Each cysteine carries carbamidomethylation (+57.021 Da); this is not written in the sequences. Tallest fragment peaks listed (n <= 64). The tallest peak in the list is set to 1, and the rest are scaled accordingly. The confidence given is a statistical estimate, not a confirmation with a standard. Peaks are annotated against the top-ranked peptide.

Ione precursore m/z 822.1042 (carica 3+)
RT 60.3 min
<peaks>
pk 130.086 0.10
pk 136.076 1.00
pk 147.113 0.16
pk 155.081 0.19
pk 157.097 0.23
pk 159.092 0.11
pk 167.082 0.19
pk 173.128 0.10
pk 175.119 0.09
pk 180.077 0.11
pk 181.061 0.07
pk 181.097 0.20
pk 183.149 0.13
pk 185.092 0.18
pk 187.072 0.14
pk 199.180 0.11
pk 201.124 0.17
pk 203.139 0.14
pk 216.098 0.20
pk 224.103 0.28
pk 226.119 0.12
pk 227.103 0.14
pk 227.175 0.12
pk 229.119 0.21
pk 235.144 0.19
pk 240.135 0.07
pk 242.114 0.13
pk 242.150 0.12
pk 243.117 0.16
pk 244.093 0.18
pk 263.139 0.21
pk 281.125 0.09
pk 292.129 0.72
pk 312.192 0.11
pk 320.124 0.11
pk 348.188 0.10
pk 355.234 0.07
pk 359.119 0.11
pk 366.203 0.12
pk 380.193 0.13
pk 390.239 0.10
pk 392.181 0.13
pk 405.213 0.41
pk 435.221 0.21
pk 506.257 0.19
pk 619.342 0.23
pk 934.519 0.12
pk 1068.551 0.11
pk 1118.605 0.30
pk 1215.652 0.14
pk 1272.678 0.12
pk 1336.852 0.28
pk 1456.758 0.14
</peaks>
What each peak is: y1 +K = 147.113 | y3 +SN = 348.188 | y4 +S = 435.221 | y5 +A = 506.257 | y6 +L = 619.342 | y9 +TTI = 934.519 | y11 +PS = 1118.605 | y12 +P = 1215.652 | y13 +G = 1272.678 | y15 +PS = 1456.758 | b2 +YQ = 292.129 | b3 +L = 405.213 | y1-NH3 = 130.086 | internal GP = 155.081 | internal PS-CO = 157.097 | internal PS-H2O = 167.082 | internal PS = 185.092 | internal LL-CO = 199.180 | internal VE-CO = 201.124 | internal PSG-H2O = 224.103 | internal LL = 227.175 | internal VE = 229.119 | internal YV-CO = 235.144 | internal PSG = 242.114 | internal QL = 242.150 | internal YV = 263.139 | internal QLL = 355.234 | internal LLY = 390.239 | internal YVE = 392.181 | Imm-Y = 136.076
Proposed sequence: YQLLYVEVPSGPPSTTILASSNK 99%
Chemical formula: C112H178N26O36
Calculated monoisotopic mass: 2463.2897 Da
Precursor error: +0.4 ppm
Explained intensity: 69%
Source protein: Platelet-derived growth factor receptor-like protein (PDGFRL, F6WLV4)
Taxon: Equus caballus
Measured neutral mass: 2463.291 Da
Stretches of unproven order: Y1-Q2, L4-V8, P9-S10, P13-S14, T15-I17, S21-N22

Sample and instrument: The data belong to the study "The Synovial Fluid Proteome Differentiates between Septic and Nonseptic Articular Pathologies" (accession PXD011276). Organism of origin: Equus caballus. Recorded for this sample: material: synovial fluid; health: osteoarthritis; extract: ProteoMiner low-abundance protein enrichment, on-bead tryptic digest. Cleaved with trypsin. What were the spectra measured on? Q Exactive.